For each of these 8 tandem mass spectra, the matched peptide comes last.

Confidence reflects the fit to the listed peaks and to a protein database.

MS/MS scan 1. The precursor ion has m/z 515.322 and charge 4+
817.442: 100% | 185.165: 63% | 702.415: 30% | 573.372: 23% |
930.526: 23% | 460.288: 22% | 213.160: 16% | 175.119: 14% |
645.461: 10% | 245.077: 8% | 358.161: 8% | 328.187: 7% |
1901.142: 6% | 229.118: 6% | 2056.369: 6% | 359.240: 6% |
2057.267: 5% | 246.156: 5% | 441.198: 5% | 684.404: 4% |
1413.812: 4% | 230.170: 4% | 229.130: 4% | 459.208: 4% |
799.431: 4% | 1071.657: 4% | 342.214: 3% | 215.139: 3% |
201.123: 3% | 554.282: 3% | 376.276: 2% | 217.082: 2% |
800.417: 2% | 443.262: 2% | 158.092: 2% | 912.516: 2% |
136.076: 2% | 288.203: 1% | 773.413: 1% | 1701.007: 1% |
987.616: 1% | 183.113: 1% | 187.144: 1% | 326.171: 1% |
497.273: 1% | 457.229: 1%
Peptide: [TMT6plex]-QK[TMT6plex]LQDLNDLRK[TMT6plex] (prob. 90%)
Molecular formula: C82[13C]12H163N22[15N]3O25; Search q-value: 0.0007; Stretches of unproven order: Q1-D5, L6-D8, L9-R10
Peaks accounted for:
y1	376.276
y3	645.461
y6	987.616
b5	1071.657
b8	1413.812
intact tag	230.170

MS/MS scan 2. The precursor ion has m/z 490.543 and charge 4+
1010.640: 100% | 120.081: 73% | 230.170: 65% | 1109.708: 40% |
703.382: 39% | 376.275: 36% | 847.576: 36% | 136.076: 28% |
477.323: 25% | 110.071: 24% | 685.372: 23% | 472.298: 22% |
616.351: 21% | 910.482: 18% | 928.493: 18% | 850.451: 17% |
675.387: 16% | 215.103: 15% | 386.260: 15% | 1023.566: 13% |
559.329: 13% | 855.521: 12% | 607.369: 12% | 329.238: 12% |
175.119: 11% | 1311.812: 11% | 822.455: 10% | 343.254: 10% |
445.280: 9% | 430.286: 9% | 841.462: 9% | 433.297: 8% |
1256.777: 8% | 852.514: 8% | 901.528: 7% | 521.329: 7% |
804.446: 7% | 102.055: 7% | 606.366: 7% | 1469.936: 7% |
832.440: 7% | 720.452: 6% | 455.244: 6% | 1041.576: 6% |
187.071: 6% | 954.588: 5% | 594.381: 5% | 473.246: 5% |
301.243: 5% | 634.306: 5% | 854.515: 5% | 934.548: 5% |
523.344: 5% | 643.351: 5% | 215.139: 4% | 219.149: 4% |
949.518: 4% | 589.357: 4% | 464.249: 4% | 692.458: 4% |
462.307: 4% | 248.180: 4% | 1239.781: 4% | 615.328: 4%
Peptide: [TMT6plex]-VTEGSFVYK[TMT6plex]GGK[TMT6plex] (prob. 99%)
Molecular formula: C82[13C]12H150N17[15N]3O24; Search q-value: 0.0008; Stretches of unproven order: K9-G10
Peaks accounted for:
y1	376.275
y2	433.297
y4	847.576
y5	1010.640
y6	1109.708
y7	1256.777
b1	329.238
b2	430.286
b3	559.329
b4	616.351
b5	703.382
b6	850.451
b7	949.518
b5-H2O	685.372
b6-H2O	832.440
a1	301.243
a5	675.387
a6	822.455
int. EG	187.071
int. YK[TMT6plex]	521.329
E immonium	102.055
F immonium	120.081
Y immonium	136.076
intact tag	230.170

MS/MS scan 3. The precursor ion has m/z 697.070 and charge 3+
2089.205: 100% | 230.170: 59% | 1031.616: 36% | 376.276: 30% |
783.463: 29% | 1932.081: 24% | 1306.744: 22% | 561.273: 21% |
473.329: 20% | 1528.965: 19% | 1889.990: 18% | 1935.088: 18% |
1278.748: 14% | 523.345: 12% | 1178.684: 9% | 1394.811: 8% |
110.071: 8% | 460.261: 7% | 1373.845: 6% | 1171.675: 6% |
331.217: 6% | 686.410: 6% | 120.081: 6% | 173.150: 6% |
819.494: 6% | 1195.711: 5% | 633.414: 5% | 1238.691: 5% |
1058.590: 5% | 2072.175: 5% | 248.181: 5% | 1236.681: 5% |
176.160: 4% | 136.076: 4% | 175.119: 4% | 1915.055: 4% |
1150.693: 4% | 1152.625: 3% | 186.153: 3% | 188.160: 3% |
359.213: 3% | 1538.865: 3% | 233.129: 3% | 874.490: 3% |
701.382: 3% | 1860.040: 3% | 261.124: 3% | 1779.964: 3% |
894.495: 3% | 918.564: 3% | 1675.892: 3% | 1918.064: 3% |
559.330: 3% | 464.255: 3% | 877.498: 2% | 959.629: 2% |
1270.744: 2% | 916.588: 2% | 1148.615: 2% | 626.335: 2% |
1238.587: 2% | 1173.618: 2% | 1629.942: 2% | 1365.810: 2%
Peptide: [TMT6plex]-TEVK[TMT6plex]DFQPYFK[TMT6plex] (prob. 99%)
Molecular formula: C91[13C]12H156N17[15N]3O25; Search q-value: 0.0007; Stretches of unproven order: none
Peaks accounted for:
y1	376.276
y2	523.345
y3	686.410
y4	783.463
y6	1058.590
y7	1173.618
y9	1629.942
b1	331.217
b2	460.261
b3	559.330
b4	916.588
b5	1031.616
b6	1178.684
b7	1306.744
y5-NH3	894.495
a6	1150.693
a7	1278.748
precursor	2089.205
F immonium	120.081
Y immonium	136.076
intact tag	230.170

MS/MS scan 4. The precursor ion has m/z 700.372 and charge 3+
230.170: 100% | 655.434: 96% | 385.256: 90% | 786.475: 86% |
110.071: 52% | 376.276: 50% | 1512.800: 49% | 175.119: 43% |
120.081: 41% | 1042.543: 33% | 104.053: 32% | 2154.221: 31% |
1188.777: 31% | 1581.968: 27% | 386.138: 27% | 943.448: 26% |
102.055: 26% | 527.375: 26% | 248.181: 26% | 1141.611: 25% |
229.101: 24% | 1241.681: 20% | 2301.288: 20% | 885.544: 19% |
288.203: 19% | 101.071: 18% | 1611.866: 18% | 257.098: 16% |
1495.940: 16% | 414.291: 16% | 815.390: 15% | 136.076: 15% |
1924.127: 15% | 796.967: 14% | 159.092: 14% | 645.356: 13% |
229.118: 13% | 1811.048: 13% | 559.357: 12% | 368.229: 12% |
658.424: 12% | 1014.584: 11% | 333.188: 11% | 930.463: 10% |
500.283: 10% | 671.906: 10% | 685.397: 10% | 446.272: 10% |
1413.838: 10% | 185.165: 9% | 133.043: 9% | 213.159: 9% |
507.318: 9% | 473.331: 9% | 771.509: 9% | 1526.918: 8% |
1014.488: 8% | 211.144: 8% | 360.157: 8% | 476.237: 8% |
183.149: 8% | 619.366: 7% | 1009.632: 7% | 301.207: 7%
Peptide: [TMT6plex]-ALLQMVEAAGAAEDDPLR (prob. 99%)
Molecular formula: C87[13C]4H152N23[15N]O30S; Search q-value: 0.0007; Stretches of unproven order: G10-A11, A12-D14
Peaks accounted for:
y1	175.119
y2	288.203
y3	385.256
y4	500.283
y7	815.390
y9	943.448
y10	1014.488
b1	301.207
b2	414.291
b3	527.375
b4	655.434
b5	786.475
b6	885.544
b7	1014.584
y3-NH3	368.229
int. MVE	360.157
Q immonium	101.071
E immonium	102.055
M immonium	104.053
intact tag	230.170

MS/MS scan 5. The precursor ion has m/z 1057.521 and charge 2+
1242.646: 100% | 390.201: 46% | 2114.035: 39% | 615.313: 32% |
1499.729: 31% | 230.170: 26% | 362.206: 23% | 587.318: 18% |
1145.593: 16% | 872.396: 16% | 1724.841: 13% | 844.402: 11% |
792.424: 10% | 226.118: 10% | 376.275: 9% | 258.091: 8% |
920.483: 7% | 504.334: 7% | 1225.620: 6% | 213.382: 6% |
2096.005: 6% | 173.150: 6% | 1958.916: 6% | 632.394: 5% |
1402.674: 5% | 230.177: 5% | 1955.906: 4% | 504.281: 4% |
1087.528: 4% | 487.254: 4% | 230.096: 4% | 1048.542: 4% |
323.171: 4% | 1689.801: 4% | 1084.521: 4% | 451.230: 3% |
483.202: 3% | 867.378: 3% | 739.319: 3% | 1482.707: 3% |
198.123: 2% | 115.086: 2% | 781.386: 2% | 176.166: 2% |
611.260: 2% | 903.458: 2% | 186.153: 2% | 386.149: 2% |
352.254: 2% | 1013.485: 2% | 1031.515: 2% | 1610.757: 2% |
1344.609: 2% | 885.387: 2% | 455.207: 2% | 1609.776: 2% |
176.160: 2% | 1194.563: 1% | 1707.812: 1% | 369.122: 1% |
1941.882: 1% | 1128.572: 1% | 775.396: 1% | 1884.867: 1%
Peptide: [TMT6plex]-C[Carbamidomethyl]PQPC[Carbamidomethyl]PPQQC[Carbamidomethyl]QQK[TMT6plex] (prob. 99%)
Molecular formula: C82[13C]8H146N24[15N]2O26S3; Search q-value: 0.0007; Stretches of unproven order: none
Peaks accounted for:
y1	376.275
y2	504.334
y3	632.394
y4	792.424
y5	920.483
y6	1048.542
y7	1145.593
y8	1242.646
y9	1402.674
y10	1499.729
y12	1724.841
b1	390.201
b2	487.254
b3	615.313
b5	872.396
b8	1194.563
y4-NH3	775.396
y5-NH3	903.458
y6-NH3	1031.515
y7-NH3	1128.572
y8-NH3	1225.620
y10-NH3	1482.707
y11-NH3	1610.757
y12-NH3	1707.812
a1	362.206
a3	587.318
a5	844.402
precursor	2114.035
int. PQ-CO	198.123
int. PQ	226.118
int. PC[Carbamidomethyl]-CO	230.096
int. PC[Carbamidomethyl]	258.091
int. PQP	323.171
int. QPC[Carbamidomethyl]	386.149
int. PPQQ	451.230
int. PQPC[Carbamidomethyl]	483.202
int. PPQQC[Carbamidomethyl]	611.260
int. PPQQC[Carbamidomethyl]Q	739.319
intact tag	230.170

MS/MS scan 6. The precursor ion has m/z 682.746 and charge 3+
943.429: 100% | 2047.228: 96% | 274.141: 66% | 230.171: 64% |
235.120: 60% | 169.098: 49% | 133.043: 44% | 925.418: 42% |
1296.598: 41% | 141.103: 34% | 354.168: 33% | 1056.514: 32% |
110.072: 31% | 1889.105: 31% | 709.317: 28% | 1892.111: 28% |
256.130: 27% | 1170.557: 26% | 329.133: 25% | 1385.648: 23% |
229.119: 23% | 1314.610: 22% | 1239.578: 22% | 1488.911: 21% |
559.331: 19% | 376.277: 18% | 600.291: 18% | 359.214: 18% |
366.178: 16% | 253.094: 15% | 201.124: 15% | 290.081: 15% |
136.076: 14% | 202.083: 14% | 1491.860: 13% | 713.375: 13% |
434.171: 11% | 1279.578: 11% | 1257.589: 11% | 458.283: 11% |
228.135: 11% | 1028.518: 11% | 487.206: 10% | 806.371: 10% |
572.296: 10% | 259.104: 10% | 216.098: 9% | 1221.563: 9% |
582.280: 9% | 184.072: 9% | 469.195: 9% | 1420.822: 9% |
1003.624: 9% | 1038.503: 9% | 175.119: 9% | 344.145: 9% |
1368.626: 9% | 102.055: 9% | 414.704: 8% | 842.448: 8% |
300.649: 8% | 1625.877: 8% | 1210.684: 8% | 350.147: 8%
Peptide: [TMT6plex]-EVTPEGLQMVK[TMT6plex]K[TMT6plex] (prob. 90%)
Molecular formula: C83[13C]12H163N18[15N]3O25S; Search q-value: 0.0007; Stretches of unproven order: P4-G6, L7-K11
Peaks accounted for:
y1	376.277
b1	359.214
b2	458.283
b3	559.331
b6	842.448
E immonium	102.055
intact tag	230.171

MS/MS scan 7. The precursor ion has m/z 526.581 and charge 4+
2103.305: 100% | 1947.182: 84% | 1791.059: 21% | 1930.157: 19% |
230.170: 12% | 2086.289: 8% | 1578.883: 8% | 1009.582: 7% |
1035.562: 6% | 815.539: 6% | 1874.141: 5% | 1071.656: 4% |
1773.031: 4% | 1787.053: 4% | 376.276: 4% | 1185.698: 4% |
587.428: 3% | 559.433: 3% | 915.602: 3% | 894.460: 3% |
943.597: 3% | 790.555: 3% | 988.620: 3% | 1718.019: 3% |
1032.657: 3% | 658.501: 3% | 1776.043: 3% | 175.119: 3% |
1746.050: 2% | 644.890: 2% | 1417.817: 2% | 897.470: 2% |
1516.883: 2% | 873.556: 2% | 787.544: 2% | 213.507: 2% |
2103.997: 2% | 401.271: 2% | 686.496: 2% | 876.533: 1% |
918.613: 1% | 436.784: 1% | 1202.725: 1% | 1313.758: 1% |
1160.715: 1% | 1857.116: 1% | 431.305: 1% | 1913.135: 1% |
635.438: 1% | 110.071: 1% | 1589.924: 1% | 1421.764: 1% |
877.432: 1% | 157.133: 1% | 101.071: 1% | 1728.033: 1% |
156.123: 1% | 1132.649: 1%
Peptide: [TMT6plex]-K[TMT6plex]VEGAQNQGK[TMT6plex]K[TMT6plex] (prob. 90%)
Molecular formula: C81[13C]16H167N21[15N]4O25; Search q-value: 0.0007; Stretches of unproven order: G9-K10
Peaks accounted for:
y1	376.276
y3	790.555
y4	918.613
y5	1032.657
y6	1160.715
y8^2+	644.890
y9	1417.817
y10	1516.883
b1	587.428
b2	686.496
b3	815.539
b4^2+	436.784
b5	943.597
b6	1071.656
b7	1185.698
b8	1313.758
b10	1728.033
a1	559.433
a2	658.501
a3	787.544
a5	915.602
precursor	2103.305
Q immonium	101.071
intact tag	230.170

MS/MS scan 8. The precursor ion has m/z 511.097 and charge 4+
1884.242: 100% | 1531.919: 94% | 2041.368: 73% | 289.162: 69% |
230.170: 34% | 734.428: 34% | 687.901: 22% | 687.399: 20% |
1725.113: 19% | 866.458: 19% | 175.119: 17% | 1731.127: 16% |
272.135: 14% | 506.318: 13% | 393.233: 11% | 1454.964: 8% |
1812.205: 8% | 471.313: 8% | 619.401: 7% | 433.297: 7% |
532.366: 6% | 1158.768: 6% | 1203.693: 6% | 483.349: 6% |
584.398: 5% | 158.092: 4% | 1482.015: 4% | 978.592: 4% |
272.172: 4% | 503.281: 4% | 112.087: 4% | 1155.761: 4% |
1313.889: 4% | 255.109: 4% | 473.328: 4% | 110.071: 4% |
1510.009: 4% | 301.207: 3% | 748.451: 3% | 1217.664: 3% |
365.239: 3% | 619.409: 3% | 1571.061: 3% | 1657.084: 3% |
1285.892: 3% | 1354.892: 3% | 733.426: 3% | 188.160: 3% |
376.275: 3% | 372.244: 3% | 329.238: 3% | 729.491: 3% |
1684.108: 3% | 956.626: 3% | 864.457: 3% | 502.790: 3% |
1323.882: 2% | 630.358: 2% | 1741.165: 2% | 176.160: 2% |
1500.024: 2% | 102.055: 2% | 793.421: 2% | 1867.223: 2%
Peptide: [TMT6plex]-AAVAGK[TMT6plex]K[TMT6plex]PVVGK[TMT6plex] (prob. 90%)
Molecular formula: C83[13C]16H173N19[15N]4O21; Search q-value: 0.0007; Stretches of unproven order: G5-K6, P8-V9
Peaks accounted for:
y1	376.275
y2	433.297
y3	532.366
y8	1500.024
y9	1571.061
y11	1741.165
b1	301.207
b2	372.244
b3	471.313
b6	956.626
b7	1313.889
b9	1510.009
a7	1285.892
a9	1482.015
precursor	2041.368
intact tag	230.170

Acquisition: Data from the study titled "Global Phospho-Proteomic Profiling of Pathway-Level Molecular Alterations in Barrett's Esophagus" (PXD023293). Species sampled: Homo sapiens. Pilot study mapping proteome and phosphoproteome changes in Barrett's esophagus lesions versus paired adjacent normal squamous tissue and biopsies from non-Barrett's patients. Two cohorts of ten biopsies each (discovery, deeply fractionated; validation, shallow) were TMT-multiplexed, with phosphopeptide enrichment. Biopsies lysed in 8 M urea, homogenized, reduced/alkylated, trypsin digested, TMT-11plex labelled and pooled; offline reverse-phase fractionation (discovery cohort); TiO2 phosphopeptide enrichment; Easy nLC 1200 nanoflow LC on Q Exactive HF-X, HCD; MaxQuant search. The sample was digested using trypsin. Analysis was carried out on Q Exactive HF-X. Multiply charged fragments may be listed at their singly charged m/z, since the data were charge-deconvoluted.